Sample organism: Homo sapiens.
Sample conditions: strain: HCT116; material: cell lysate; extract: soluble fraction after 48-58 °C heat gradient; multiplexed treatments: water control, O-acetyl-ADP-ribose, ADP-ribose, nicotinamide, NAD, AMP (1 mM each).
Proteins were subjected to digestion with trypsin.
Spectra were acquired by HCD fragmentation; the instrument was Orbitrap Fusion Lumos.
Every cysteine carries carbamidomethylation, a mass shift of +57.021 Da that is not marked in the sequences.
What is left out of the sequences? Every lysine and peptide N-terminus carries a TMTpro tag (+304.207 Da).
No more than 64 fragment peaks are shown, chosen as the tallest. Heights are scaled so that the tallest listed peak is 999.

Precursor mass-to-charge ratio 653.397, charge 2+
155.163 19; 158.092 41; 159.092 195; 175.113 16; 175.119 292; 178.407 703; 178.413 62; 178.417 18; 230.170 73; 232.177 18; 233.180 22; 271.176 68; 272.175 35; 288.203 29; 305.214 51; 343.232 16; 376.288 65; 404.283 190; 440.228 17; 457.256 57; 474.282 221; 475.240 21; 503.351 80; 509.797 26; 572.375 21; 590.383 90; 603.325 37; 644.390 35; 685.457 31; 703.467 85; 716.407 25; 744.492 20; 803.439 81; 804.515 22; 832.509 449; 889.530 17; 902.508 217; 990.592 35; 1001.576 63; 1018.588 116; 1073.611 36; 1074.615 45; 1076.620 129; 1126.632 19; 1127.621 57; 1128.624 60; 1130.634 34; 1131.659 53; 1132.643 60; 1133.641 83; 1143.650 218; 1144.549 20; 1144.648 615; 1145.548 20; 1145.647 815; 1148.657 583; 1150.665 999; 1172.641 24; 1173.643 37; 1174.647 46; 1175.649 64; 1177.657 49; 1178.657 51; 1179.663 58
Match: VVSLEWLR
Confidence: 99%
Formula: C55[13C]7H101N13[15N]2O15
Calculated monoisotopic mass: 1304.7777 Da
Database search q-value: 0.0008
Organism: Homo sapiens
Measured neutral mass: 1304.779 Da
Order taken from the database: none
Peaks accounted for:
158.092 → y1-NH3
159.092 → immonium W
175.119 → y1
271.176 → y2-NH3
288.203 → y2
305.214 → whole tag
376.288 → a1
404.283 → b1
457.256 → y3-NH3
474.282 → y3
503.351 → b2
572.375 → b3-H2O
590.383 → b3
603.325 → y4
644.390 → prec-H2O++
685.457 → b4-H2O
703.467 → b4
716.407 → y5
803.439 → y6
804.515 → a5
832.509 → b5
902.508 → y7
990.592 → a6
1018.588 → b6